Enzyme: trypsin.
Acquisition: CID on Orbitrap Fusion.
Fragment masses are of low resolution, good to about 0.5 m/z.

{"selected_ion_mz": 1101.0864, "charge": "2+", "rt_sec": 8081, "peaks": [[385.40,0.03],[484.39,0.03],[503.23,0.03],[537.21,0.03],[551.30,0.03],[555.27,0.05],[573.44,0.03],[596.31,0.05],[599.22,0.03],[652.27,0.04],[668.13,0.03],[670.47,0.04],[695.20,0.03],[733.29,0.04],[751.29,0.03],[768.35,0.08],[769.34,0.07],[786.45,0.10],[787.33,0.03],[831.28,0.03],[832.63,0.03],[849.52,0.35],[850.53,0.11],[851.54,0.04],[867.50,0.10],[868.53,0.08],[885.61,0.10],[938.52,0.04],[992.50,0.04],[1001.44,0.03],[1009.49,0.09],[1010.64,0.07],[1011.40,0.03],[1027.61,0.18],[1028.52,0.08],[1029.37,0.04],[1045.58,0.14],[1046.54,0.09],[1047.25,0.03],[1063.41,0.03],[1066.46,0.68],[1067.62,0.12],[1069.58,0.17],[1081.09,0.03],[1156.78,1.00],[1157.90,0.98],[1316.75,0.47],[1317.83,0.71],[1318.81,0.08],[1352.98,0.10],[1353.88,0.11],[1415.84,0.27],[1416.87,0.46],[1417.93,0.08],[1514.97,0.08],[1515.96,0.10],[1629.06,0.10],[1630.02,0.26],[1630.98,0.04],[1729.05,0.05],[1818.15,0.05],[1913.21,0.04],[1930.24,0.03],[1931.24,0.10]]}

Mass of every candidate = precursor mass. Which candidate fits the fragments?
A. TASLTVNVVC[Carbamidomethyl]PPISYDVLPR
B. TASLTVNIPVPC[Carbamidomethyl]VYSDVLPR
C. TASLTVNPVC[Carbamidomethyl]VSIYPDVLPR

Option A.

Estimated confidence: confident
Explained peaks: 1156.78 y10, 1316.75 y11, 849.52 y7, 1415.84 y12, 1027.61 b10-H2O, 1045.58 b10, 850.53 y7 iso1, 786.45 b8, 1352.98 b13, 867.50 b9-H2O, 885.61 b9, 1629.06 y14, 1046.54 b10 iso1, 1514.97 y13, 555.27 b6-H2O, 670.47 b7-NH3, 832.63 y7-NH3, 1930.24 b18, 573.44 b6, 484.39 y4, 787.33 b8 iso1, 385.40 y3